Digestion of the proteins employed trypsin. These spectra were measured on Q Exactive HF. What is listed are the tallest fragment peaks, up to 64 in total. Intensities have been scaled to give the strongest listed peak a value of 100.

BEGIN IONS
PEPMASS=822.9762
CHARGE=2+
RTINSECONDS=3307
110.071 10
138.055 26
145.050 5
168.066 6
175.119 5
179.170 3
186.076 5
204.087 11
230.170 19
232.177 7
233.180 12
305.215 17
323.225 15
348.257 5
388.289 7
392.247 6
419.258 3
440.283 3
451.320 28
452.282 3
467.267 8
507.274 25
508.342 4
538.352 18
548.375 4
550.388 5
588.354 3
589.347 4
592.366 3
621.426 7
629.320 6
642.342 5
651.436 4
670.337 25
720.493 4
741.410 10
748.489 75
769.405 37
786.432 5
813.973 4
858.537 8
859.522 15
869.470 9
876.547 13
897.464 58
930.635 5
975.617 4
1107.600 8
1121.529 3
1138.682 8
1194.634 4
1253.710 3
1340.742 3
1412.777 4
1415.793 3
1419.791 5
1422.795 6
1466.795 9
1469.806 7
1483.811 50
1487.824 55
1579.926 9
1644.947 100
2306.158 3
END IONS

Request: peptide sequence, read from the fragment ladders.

The precursor sits at m/z 822.9762 with charge 2+, so the neutral mass is 1643.938 Da.

Take water plus a proton (19.018) as the start and read the y series from the C-terminus:
y1 451.320: +432.302 = K(+304.21)
y2 538.352: +87.032 = S
y3 651.436: +113.084 = L/I
y4 748.489: +97.053 = P
y5 876.547: +128.058 = Q
y6 975.617: +99.070 = V
y7 1138.682: +163.065 = Y
y8 1253.710: +115.028 = D
Delta mass, final y ion to intact peptide (MH+): 391.24 = S with the terminal +304.21

We read the b series from the N-terminus, starting from a proton (1.007):
b1 392.247: +391.240 = S with the terminal +304.21
b2 507.274: +115.027 = D
b3 670.337: +163.063 = Y
b4 769.405: +99.068 = V
b5 897.464: +128.059 = Q
b7 1107.600: +210.136 = perhaps L/I + P (order unknown)
b8 1194.634: +87.034 = S
Subtract the last b ion from the whole peptide (MH+, less water): 432.30 = K(+304.21)

The matching peptide is [TMTpro]-SDYVQPLSK[TMTpro]; 1643.938 Da is its calculated mass. Telling L from I takes more than these masses.

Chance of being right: 0.99
Ion assignments:
305.215 → cleaved tag
392.247 → b(1)
451.320 → y(1)
507.274 → b(2)
538.352 → y(2)
642.342 → a(3)
651.436 → y(3)
670.337 → b(3)
741.410 → a(4)
748.489 → y(4)
769.405 → b(4)
813.973 → prec-H2O++
858.537 → y(5)-H2O
859.522 → y(5)-NH3
869.470 → a(5)
876.547 → y(5)
897.464 → b(5)
975.617 → y(6)
1107.600 → b(7)
1138.682 → y(7)
1194.634 → b(8)
1253.710 → y(8)
1644.947 → prec